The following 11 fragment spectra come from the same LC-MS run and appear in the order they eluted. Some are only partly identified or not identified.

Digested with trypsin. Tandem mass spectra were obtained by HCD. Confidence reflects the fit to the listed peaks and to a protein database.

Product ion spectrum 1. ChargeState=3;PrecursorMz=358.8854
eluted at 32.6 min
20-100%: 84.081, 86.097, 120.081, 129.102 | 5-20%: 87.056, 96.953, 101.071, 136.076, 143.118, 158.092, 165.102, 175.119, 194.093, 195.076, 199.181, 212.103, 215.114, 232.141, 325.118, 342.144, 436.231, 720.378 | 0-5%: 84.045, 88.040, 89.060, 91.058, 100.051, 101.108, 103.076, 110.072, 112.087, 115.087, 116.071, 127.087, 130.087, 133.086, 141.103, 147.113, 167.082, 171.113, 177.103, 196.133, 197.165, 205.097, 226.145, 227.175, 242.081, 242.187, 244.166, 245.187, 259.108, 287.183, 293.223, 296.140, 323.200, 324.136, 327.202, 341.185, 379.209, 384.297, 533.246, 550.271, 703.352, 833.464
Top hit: IKIGINGFGR
How sure: strong
Modified residues: none
Calculated mass: 1073.6346 Da
Bonds covered: 7 of 9
Measured neutral mass: 1073.634 Da
Order taken from the database: I1-K2, G4-I5
Annotation:
84.081 → immonium K-NH3
86.097 → immonium L/I
87.056 → immonium N
101.108 → immonium K
112.087 → immonium R-NH3
120.081 → immonium F
143.118 → internal IG-CO
158.092 → y(1)-NH3
171.113 → internal IG
175.119 → y(1)
177.103 → internal GF-CO
205.097 → internal GF
215.114 → y(2)-NH3
232.141 → y(2)
242.187 → b(2)
379.209 → y(3)
436.231 → y(4)
533.246 → y(5)-NH3
550.271 → y(5)
703.352 → y(7)-NH3
720.378 → y(7)
833.464 → y(8)

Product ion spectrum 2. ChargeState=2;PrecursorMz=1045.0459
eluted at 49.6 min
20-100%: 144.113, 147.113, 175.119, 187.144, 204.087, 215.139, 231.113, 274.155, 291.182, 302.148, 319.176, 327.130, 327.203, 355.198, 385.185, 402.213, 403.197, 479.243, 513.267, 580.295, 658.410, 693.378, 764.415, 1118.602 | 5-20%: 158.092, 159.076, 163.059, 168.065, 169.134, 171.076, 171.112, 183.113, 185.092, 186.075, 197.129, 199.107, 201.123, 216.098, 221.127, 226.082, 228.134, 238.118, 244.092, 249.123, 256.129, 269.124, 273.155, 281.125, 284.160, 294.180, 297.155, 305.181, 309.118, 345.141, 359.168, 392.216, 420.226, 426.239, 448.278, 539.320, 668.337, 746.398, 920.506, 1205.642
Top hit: K[+43.0058]FTISTYSPTGVAITSSGTK
How sure: strong
Modified residues: carbamylation on K1
Calculated mass: 2088.0739 Da
Bonds covered: 12 of 19
Measured neutral mass: 2088.077 Da
Order taken from the database: K1-F2, I4-Y7, P9-T10, G11-V12, G18-T19
Annotation:
144.113 → a(1)
147.113 → y(1)
228.134 → internal GVA
238.118 → internal PTG-H2O
256.129 → internal PTG
291.182 → a(2)
302.148 → b(2)-NH3
305.181 → y(3)
319.176 → b(2)
355.198 → internal PTGV
392.216 → y(4)
402.213 → b(3)-H2O
403.197 → b(3)-NH3
420.226 → b(3)
479.243 → y(5)
539.320 → internal PTGVAI
580.295 → y(6)
693.378 → y(7)
746.398 → y(8)-H2O
764.415 → y(8)
920.506 → y(10)
1118.602 → y(12)
1205.642 → y(13)

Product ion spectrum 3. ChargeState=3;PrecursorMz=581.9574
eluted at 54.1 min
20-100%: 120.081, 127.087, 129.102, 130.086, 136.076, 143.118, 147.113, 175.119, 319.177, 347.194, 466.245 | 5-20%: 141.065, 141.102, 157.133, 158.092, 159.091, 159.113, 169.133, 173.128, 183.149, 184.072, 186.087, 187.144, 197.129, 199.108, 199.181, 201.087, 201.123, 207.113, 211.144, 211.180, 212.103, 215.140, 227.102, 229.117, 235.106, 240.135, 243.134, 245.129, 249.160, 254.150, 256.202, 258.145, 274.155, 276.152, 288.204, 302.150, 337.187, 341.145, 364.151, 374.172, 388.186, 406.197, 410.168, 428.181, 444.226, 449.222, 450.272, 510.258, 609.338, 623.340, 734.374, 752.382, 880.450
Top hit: FK[+43.0058]FPENSVELYAEK
How sure: moderate
Not ruled out: [+43.0058]-FKFPENSVELYAEK (very weak)
Localization is not certain.
Measured neutral mass: 1742.850 Da
Annotation for the leading candidate:
120.081 → immonium F
129.102 → y(1)-H2O
130.086 → y(1)-NH3
136.076 → immonium Y
147.113 → y(1)
199.108 → internal PE-CO
201.087 → internal AE
201.123 → internal VE-CO
207.113 → internal YA-CO
215.140 → internal EL-CO
227.102 → internal PE
229.117 → internal VE
235.106 → internal YA
243.134 → internal EL
245.129 → internal FP
258.145 → y(2)-H2O
276.152 → y(2)
302.150 → b(2)-NH3
319.177 → b(2)
341.145 → internal PEN
347.194 → y(3)
364.151 → internal YAE
374.172 → internal FPE
388.186 → internal ELY-H2O
406.197 → internal ELY
449.222 → b(3)-NH3
466.245 → b(3)
510.258 → y(4)
623.340 → y(5)
734.374 → y(6)-H2O
752.382 → y(6)

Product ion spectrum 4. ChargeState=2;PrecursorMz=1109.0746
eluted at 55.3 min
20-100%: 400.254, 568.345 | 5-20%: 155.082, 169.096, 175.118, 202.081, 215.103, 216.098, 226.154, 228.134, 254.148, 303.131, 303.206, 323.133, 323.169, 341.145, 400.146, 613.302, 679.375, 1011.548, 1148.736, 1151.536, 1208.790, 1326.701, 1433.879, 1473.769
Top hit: VDTNSNLFTTITVNEPAPGVK
How sure: strong
Modified residues: none
Calculated mass: 2216.1325 Da
Bonds covered: 7 of 20
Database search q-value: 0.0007
Measured neutral mass: 2216.135 Da
Order taken from the database: V1-D2, T3-L7, T9-I11, T12-E15, P16-A17, G19-K21
Annotation:
155.082 → internal PG
169.096 → internal PA
202.081 → internal NS
215.103 → b(2)
216.098 → internal TN
228.134 → internal NL
254.148 → internal PGV
303.131 → internal TNS
303.206 → y(3)
323.133 → internal NEP-H2O
323.169 → internal PAPG
341.145 → internal NEP
400.254 → y(4)
568.345 → y(6)
679.375 → y(7)-H2O
1011.548 → y(10)
1326.701 → y(13)
1473.769 → y(14)

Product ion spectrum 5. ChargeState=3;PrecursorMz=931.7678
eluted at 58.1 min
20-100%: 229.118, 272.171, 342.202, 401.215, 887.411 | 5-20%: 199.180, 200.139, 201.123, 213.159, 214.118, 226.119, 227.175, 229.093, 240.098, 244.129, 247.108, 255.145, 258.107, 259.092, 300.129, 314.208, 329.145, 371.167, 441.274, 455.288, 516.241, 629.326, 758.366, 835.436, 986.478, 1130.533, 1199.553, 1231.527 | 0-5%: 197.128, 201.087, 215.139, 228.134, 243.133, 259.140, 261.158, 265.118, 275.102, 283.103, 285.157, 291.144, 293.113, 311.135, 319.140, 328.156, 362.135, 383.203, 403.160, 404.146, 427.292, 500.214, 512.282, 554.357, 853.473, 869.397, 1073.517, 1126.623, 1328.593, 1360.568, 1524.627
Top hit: IDILVNNAAEQYEC[+57.0215]SSVEEIDEPR
How sure: very strong
Modified residues: carbamidomethylation on C14
Calculated mass: 2792.2811 Da
Bonds covered: 13 of 23
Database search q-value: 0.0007
Measured neutral mass: 2792.282 Da
Order taken from the database: I1-D2, N6-A8, A9-S15, P23-R24
Annotation:
199.180 → internal IL-CO
201.087 → internal AE
201.123 → a(2)
213.159 → internal LV
214.118 → internal VN
215.139 → internal EI-CO
227.175 → internal IL
229.093 → internal NN
229.118 → b(2)
240.098 → internal EQ-H2O
243.133 → internal EI
255.145 → y(2)-NH3
258.107 → internal EQ
259.092 → internal EE
265.118 → internal YE-CO
272.171 → y(2)
275.102 → internal YE-H2O
293.113 → internal YE
300.129 → internal NNA
311.135 → internal AEQ-H2O
314.208 → a(3)
329.145 → internal AEQ
342.202 → b(3)
371.167 → internal NNAA
383.203 → y(3)-H2O
401.215 → y(3)
427.292 → a(4)
441.274 → internal DILV
455.288 → b(4)
516.241 → y(4)
554.357 → b(5)
629.326 → y(5)
758.366 → y(6)
853.473 → b(8)
869.397 → y(7)-H2O
887.411 → y(7)
986.478 → y(8)
1073.517 → y(9)

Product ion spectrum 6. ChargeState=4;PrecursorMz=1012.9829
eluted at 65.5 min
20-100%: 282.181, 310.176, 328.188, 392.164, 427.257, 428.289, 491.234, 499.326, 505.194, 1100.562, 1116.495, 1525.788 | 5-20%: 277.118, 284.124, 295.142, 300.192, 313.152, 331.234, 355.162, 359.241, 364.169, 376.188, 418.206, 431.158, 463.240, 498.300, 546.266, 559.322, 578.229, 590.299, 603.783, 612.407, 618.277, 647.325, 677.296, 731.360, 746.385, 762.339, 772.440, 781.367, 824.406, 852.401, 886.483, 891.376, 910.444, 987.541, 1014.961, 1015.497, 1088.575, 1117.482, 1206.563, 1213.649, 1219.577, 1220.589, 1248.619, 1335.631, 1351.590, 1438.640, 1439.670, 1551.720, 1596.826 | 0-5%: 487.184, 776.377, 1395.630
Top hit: DAPM[+15.9949]FVVGVNENEYKPEYDIISNASC[+57.0215]TTNC[+57.0215]LAPLAK via the M+2 peak
How sure: moderate
Measured neutral mass: 4047.902 Da (M+2 peak)
Annotation:
282.181 → internal LAP
284.124 → b(3)
331.234 → y(3)
392.164 → internal PM[+15.9949]F
428.289 → y(4)
431.158 → b(4)
491.234 → internal PM[+15.9949]FV
499.326 → y(5)
505.194 → internal PEYD
578.229 → b(5)
590.299 → internal PM[+15.9949]FVV
612.407 → y(6)
618.277 → internal PEYDI
647.325 → internal PM[+15.9949]FVVG
677.296 → b(6)
731.360 → internal PEYDII
772.440 → y(7)
776.377 → b(7)
852.401 → y(16)-NH3++
886.483 → y(8)
987.541 → y(9)
1088.575 → y(10)
1220.589 → b(21)++
1248.619 → y(11)
1335.631 → y(12)

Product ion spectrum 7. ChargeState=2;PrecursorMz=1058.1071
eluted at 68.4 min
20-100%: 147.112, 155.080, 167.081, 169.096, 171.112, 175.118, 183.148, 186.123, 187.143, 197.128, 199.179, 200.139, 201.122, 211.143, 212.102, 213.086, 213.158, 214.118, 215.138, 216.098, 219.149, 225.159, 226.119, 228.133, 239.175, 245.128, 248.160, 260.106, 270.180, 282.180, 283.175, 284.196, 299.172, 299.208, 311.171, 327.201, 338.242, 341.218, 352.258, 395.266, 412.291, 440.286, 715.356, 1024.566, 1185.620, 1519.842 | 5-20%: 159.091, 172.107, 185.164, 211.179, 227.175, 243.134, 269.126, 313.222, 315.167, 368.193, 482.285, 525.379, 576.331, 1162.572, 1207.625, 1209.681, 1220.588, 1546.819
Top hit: no peptide assigned
Measured neutral mass: 2114.200 Da

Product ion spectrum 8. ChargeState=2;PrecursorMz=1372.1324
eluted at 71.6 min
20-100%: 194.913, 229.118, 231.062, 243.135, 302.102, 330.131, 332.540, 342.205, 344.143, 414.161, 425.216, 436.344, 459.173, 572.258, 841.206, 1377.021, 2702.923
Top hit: DDVELVAVNDPFITTDYM[+15.9949]TYMFK
How sure: weak
Measured neutral mass: 2742.250 Da
Annotation:
229.118 → internal VE
231.062 → b(2)
243.135 → internal EL
330.131 → b(3)
342.205 → internal VEL
344.143 → internal DVE
459.173 → b(4)
572.258 → b(5)

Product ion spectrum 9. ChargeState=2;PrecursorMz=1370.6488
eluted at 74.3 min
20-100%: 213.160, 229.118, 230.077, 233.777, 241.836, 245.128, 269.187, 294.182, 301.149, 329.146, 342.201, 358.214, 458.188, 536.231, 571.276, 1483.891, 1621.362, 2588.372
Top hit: NDVELVAINDPFITTDYMTYMFK
How sure: weak
Measured neutral mass: 2739.283 Da
Annotation:
213.160 → internal LV
229.118 → internal VE
230.077 → b(2)
245.128 → internal PF
294.182 → y(2)
301.149 → a(3)
329.146 → b(3)
342.201 → internal VEL
358.214 → internal PFI
458.188 → b(4)
571.276 → b(5)

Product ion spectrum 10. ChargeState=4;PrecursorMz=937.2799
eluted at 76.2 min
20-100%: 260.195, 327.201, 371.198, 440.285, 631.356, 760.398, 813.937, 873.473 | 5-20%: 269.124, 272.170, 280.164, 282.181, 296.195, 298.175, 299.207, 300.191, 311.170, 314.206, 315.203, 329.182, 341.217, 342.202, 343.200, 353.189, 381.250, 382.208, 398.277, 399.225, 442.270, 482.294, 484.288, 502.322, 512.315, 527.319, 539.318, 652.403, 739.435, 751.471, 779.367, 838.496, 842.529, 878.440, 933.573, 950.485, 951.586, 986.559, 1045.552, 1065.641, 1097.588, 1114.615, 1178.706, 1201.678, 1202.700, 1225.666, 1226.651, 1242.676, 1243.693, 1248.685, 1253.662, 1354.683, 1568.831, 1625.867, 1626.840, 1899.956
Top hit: NIVLSPLSLQLVLSIIAAGSEGPTQQQLLEFLHSK via the M+2 peak
How sure: moderate
Not ruled out: NIVLSPLSLQLVLSIIAAGSEGPTQ[+0.9840]QQLLEFLHSK via the M+1 peak (very weak)
The 1 Da shift has two readings: isotope or deamidation.
Measured neutral mass: 3745.090 Da (M+2 peak)
Annotation for the leading candidate:
280.164 → internal LSP-H2O
282.181 → internal VLS-H2O
296.195 → internal LSL-H2O
298.175 → internal LSP
299.207 → a(3)
300.191 → internal VLS
311.170 → internal SLQ-H2O
314.206 → internal LSL
327.201 → b(3)
329.182 → internal SLQ
341.217 → internal QLV
353.189 → y(3)-H2O
371.198 → y(3)
440.285 → b(4)
484.288 → y(4)
527.319 → b(5)
539.318 → internal PLSLQ
631.356 → y(5)
652.403 → internal PLSLQL
760.398 → y(6)
873.473 → y(7)
986.559 → y(8)
1065.641 → b(10)
1097.588 → y(9)-NH3
1114.615 → y(9)
1178.706 → b(11)
1225.666 → y(10)-NH3
1242.676 → y(10)
1568.831 → y(13)
1625.867 → y(14)

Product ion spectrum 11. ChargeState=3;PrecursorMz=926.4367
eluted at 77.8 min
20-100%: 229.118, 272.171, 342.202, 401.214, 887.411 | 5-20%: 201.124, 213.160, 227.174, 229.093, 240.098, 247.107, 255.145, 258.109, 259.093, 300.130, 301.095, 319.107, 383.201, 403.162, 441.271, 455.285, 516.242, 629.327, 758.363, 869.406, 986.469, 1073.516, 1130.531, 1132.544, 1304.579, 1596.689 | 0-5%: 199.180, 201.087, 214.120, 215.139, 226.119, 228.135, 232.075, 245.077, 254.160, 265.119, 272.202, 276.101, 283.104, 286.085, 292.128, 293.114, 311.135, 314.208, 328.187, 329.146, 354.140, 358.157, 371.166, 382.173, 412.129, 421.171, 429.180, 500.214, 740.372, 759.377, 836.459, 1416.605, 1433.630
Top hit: IDILVNNAAEQYEC[+71.0371]GSVEEIDEPR
How sure: strong
Modified residues: propionamide on C14
Calculated mass: 2776.2862 Da
Bonds covered: 15 of 23
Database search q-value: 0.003
Measured neutral mass: 2776.288 Da
Order taken from the database: I1-D2, V5-Q11, P23-R24
Annotation:
199.180 → internal IL-CO
201.087 → internal AE
201.124 → a(2)
213.160 → internal LV
214.120 → internal VN
227.174 → internal IL
229.093 → internal NN
229.118 → b(2)
232.075 → internal C[+71.0371]G
240.098 → internal EQ-H2O
245.077 → internal DE
254.160 → y(2)-H2O
255.145 → y(2)-NH3
258.109 → internal EQ
259.093 → internal EE
265.119 → internal YE-CO
272.171 → y(2)
292.128 → internal QY
293.114 → internal YE
300.130 → internal NNA
301.095 → internal C[+71.0371]GS-H2O
311.135 → internal AEQ-H2O
314.208 → a(3)
319.107 → internal C[+71.0371]GS
329.146 → internal AEQ
342.202 → b(3)
371.166 → internal NNAA
383.201 → y(3)-H2O
401.214 → y(3)
403.162 → internal EQY-H2O
421.171 → internal EQY
441.271 → internal DILV
455.285 → b(4)
516.242 → y(4)
629.327 → y(5)
758.363 → y(6)
836.459 → b(8)-NH3
869.406 → y(7)-H2O
887.411 → y(7)
986.469 → y(8)
1073.516 → y(9)
1130.531 → y(10)
1304.579 → y(11)
1416.605 → y(12)-NH3
1433.630 → y(12)
1596.689 → y(13)